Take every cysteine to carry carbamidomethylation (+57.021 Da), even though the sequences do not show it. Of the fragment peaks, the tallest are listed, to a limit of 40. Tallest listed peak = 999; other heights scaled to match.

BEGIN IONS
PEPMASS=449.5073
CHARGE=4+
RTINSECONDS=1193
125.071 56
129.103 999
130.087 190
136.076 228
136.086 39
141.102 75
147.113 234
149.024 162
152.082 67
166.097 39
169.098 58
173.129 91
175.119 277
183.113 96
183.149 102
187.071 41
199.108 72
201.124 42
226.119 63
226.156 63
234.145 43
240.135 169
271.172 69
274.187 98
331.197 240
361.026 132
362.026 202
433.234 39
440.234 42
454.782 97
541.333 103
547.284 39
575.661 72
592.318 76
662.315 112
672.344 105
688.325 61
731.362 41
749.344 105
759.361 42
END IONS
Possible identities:
#1 ADSRESLKPAAKPLPSK (0.90)
Modified residues: none
Calculated mass: 1793.9999 Da
Intensity explained: 46%
Bond coverage: 7 of 16
Source protein: Microtubule-associated protein 1B (MAP1B, P46821)
Organism: Homo sapiens
Precursor neutral mass: 1794.000 Da
Order not shown by the fragments: A1-D2, S3-L7, P9-K12, P13-L14
Fragment assignments: 129.103 -> y1-H2O, 130.087 -> y1-NH3, 147.113 -> y1, 187.071 -> b2, 234.145 -> y2, 240.135 -> PAA internal, 271.172 -> y5^2, 331.197 -> y3, 454.782 -> y9^2, 541.333 -> y5, 759.361 -> b7

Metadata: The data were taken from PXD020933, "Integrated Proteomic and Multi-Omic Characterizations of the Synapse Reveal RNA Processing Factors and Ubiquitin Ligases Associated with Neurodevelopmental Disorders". The study covers Homo sapiens and Mus musculus. Conditions of this sample: strain: hiPSC-derived induced neurons; material: induced neurons; time: 3 weeks; extract: postsynaptic density fraction. Digested with trypsin. Tandem mass spectra were obtained on Q Exactive by means of HCD fragmentation.